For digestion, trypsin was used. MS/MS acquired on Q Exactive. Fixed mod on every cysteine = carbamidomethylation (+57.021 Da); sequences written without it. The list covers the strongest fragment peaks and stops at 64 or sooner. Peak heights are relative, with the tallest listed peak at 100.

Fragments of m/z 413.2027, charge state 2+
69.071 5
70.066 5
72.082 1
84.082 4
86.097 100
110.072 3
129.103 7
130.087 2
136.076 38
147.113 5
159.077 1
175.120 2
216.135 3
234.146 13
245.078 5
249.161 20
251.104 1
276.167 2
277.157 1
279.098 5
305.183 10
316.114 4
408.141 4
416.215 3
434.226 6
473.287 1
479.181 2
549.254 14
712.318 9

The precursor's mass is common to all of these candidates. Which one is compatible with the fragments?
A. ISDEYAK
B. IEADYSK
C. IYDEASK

C

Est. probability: 0.99
Labelled peaks: imm(K-NH3) = 84.082; imm(L/I) = 86.097; y1-H2O = 129.103; y1-NH3 = 130.087; imm(Y) = 136.076; y1 = 147.113; int. AS = 159.077; y2-H2O = 216.135; y2 = 234.146; int. DE = 245.078; a2 = 249.161; int. YD-CO = 251.104; b2 = 277.157; int. YD = 279.098; y3 = 305.183; int. DEA = 316.114; int. YDE = 408.141; y4-H2O = 416.215; y4 = 434.226; int. YDEA = 479.181; y5 = 549.254; y6 = 712.318